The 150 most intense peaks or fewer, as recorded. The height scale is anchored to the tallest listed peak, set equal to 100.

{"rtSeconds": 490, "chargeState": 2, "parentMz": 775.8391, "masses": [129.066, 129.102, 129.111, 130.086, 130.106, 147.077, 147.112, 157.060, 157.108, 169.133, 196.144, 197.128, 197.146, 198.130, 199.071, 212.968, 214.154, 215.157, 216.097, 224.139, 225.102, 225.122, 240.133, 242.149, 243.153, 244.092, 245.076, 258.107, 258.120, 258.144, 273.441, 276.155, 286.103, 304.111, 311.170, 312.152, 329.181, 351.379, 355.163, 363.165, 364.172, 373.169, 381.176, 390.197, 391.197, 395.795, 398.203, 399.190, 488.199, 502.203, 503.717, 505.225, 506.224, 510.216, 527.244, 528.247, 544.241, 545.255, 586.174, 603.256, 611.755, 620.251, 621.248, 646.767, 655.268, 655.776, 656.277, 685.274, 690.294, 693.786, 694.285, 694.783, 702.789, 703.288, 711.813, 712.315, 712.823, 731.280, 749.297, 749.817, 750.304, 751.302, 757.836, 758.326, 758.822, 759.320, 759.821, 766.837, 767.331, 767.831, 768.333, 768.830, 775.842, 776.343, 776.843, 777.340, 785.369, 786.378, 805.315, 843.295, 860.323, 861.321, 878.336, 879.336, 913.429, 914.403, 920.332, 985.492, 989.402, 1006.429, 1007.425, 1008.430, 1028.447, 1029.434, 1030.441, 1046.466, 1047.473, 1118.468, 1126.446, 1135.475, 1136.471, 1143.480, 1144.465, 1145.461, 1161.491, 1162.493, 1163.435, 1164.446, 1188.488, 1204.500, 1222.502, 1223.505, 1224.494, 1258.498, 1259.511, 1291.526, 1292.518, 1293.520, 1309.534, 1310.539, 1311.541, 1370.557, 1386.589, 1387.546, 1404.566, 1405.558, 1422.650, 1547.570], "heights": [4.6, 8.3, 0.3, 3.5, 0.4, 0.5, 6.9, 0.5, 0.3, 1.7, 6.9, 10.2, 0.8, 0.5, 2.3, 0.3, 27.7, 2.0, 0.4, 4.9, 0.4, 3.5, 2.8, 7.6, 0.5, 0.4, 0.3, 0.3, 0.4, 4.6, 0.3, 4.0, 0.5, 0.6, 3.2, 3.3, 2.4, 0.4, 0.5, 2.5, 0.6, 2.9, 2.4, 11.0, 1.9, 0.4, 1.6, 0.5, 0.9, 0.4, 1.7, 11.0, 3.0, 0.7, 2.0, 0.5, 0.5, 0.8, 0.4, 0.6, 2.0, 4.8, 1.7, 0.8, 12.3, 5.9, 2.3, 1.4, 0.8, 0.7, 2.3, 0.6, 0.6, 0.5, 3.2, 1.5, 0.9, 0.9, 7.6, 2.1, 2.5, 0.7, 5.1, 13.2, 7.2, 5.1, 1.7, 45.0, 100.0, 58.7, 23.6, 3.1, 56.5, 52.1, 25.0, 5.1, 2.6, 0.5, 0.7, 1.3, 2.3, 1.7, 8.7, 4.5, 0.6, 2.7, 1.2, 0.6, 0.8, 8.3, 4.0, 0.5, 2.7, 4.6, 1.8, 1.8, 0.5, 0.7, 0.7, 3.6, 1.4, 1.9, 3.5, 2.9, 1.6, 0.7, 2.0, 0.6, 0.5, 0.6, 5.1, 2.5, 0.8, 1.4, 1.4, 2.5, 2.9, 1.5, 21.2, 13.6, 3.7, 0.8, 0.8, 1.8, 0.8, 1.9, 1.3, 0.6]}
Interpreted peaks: y1 147.112 | y2 276.155 | y3 390.197 | y4 505.225 | y5 620.251 | y6 749.297 | y7 878.336 | y8 1006.429 | y8++ 503.717 | y9 1135.475 | y10 1222.502 | y10++ 611.755 | y11 1309.534 | y11++ 655.268 | y12++ 711.813 | b2 242.149 | b3 329.181 | b5 545.255 | b9 1046.466 | b10 1161.491 | b12 1404.566 | b12++ 702.789 | y1-H2O 129.102 | y1-NH3 130.086 | y2-H2O 258.144 | y3-NH3 373.169 | y4-NH3 488.199 | y6-H2O 731.280 | y7-H2O 860.323 | y8-NH3 989.402 | y10-H2O 1204.500 | y11-H2O 1291.526 | y11-NH3 1292.518 | b2-H2O 224.139 | b2-NH3 225.122 | b3-H2O 311.170 | b3-NH3 312.152 | b4-H2O 398.203 | b4-NH3 399.190 | b5-H2O 527.244 | b7-NH3 785.369 | b8-H2O 913.429 | b8-NH3 914.403 | b9-H2O 1028.447 | b9-NH3 1029.434 | b10-H2O 1143.480 | b10-NH3 1144.465 | b11-NH3 1258.498 | b12-NH3 1387.546 | b12-H2O++ 693.786 | a2 214.154 | precursor-H2O++ 766.837 | precursor-NH3++ 767.331 | precursor++ 775.842 | internal NE-CO 216.097 | internal NE 244.092 | internal ED 245.076 | internal SSE-H2O 286.103 | internal SSE 304.111 | y1-H2O isotope 130.106 | a2 isotope 215.157 | b2 isotope 243.153 | y3 isotope 391.197 | y4 isotope 506.224 | b5-H2O isotope 528.247 | y5 isotope 621.248 | b12++ isotope 703.288 | y12++ isotope 712.315 | y12++ 2nd isotope 712.823 | y6 isotope 750.304 | y6 2nd isotope 751.302 | precursor-NH3++ isotope 767.831 | precursor-NH3++ 2nd isotope 768.333 | precursor-NH3++ 3rd isotope 768.830 | precursor++ isotope 776.343 | precursor++ 2nd isotope 776.843 | precursor++ 3rd isotope 777.340 | b7-NH3 isotope 786.378 | y7-H2O isotope 861.321 | y7 isotope 879.336 | y8 isotope 1007.425 | y8 2nd isotope 1008.430 | b9-NH3 isotope 1030.441 | b9 isotope 1047.473 | y9 isotope 1136.471 | b10-NH3 isotope 1145.461 | b10 isotope 1162.493 | y10 isotope 1223.505 | b11-NH3 isotope 1259.511 | y11-NH3 isotope 1293.520 | y11 isotope 1310.539 | y11 2nd isotope 1311.541
Assignment: QISSEKEEDDNEK
Assignment confidence: good
Elemental formula: C61H99N17O30
Monoisotopic mass: 1549.6744 Da
Precursor error: -6.9 ppm
Order not shown by the fragments: none

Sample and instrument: The sample was obtained from Homo sapiens. The sample: strain: K562; treatment: none (nuclear proteome); extract: nuclear extract, FASP digest; method: label-free, SAX fractionation; fraction: SAX pH 4. Fragmentation was done with HCD.